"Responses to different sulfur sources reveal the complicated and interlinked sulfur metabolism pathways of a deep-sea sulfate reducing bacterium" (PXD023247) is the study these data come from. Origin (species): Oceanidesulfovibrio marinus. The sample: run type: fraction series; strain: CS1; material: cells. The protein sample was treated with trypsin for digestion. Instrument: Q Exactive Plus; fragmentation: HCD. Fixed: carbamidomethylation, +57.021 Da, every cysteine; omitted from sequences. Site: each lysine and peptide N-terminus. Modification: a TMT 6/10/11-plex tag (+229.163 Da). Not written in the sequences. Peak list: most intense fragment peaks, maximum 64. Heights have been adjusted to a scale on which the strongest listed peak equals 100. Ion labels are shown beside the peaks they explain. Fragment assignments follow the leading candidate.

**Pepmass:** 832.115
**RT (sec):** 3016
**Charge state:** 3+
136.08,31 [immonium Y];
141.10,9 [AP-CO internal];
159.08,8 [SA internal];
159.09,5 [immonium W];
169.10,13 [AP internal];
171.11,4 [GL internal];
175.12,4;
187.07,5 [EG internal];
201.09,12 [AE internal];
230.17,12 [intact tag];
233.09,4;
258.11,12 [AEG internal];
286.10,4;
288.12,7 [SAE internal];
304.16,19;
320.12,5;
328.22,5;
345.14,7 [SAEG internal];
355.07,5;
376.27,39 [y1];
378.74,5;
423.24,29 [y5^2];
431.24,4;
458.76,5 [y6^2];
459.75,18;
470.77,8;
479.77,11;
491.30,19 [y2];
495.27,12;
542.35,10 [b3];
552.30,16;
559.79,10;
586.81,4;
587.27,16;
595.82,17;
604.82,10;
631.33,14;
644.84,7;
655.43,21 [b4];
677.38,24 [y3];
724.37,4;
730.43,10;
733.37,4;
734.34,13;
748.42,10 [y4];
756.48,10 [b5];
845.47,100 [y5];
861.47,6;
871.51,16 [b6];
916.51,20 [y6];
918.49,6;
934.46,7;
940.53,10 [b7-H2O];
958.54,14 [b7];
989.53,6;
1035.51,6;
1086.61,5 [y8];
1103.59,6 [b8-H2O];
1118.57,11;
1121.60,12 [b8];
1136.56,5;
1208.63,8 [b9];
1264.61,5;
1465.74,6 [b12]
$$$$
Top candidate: VNVLTDSYSAEGLAPAWDK
Confidence: confident
Alternatives: none
Calculated monoisotopic mass: 2493.3157 Da | Matched intensity: 64% | Cleavages seen: 15 of 18 | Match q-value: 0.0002
Probably mixed in: ATITNMGAELGATTSLFPADER, 3+, precursor 832.43. Ions: y1 175.12, y2 304.16, y5 587.27, b5 730.43, y6 734.34, b6 861.47, b7 918.49, y8 934.46, b8 989.53, y9 1035.51, b9 1118.57, y10 1136.56, y12 1264.61